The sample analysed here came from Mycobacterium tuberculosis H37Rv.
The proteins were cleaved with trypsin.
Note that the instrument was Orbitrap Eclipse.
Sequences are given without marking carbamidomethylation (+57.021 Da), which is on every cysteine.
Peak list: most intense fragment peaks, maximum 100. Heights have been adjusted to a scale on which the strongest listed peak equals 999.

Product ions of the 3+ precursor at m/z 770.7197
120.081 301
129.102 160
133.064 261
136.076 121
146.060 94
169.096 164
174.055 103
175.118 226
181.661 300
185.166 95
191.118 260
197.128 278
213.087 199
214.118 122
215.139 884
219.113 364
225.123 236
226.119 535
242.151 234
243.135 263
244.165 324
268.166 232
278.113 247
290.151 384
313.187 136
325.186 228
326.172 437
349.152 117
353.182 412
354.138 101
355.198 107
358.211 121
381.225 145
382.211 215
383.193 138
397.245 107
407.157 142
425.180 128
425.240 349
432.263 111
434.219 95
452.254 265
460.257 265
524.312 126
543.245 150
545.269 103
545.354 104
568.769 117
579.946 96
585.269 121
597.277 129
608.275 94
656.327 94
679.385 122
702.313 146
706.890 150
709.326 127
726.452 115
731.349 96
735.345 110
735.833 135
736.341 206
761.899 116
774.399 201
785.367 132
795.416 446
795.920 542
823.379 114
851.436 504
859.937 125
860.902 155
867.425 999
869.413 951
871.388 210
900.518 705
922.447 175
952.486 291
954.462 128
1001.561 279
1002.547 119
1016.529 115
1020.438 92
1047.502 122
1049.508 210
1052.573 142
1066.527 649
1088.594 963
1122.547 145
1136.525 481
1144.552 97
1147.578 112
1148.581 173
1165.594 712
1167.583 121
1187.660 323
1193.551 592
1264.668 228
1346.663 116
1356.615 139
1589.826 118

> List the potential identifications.
FAALGIPAVNYGPGDPNLAHCR
Probability correct: 99%

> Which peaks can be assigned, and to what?
120.081 = imm F; 136.076 = imm Y; 175.118 = y_1; 191.118 = a_2; 219.113 = b_2; 242.151 = internal-ALG; 268.166 = internal-GIP; 290.151 = b_3; 313.187 = internal-AALG; 325.186 = internal-PNL; 382.211 = internal-PAVN; 432.263 = a_5; 434.219 = y_7²⁺; 460.257 = b_5; 543.245 = y_4; 568.769 = y_10²⁺; 597.277 = y_11²⁺; 656.327 = y_5; 735.833 = y_13²⁺; 736.341 = y_13²⁺ iso1; 785.367 = y_14²⁺; 860.902 = y_16-NH3²⁺; 867.425 = y_7; 869.413 = y_16²⁺; 954.462 = y_18²⁺; 1136.525 = y_10; 1193.551 = y_11; 1356.615 = y_12

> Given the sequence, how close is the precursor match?
Using the theoretical m/z of 770.7198, one obtains an error of -0.1 ppm.